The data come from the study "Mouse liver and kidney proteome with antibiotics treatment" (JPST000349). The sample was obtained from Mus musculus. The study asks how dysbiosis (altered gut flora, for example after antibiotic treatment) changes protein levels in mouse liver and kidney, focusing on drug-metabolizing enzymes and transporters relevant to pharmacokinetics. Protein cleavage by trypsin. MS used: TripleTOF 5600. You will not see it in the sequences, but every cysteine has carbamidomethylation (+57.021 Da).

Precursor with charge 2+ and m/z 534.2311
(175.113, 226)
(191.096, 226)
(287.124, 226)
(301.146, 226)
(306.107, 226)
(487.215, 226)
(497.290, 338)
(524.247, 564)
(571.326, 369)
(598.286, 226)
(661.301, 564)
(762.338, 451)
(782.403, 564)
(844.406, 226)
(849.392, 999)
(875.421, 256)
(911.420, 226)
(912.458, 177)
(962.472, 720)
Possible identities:
  SMSTHYGER - 99%
Formula: C43H66N14O16S; Error: -2.4 ppm; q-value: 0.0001; Protein: Low-density lipoprotein receptor-related protein 2 (Lrp2, A2ARV4); Position in protein: 4040-4048; Observed mass: 1066.448 Da; Stretches of unproven order: S1-M2, Y6-R9
Explained peaks:
* 306.107 = b3
* 524.247 = y4
* 661.301 = y5
* 762.338 = y6
* 849.392 = y7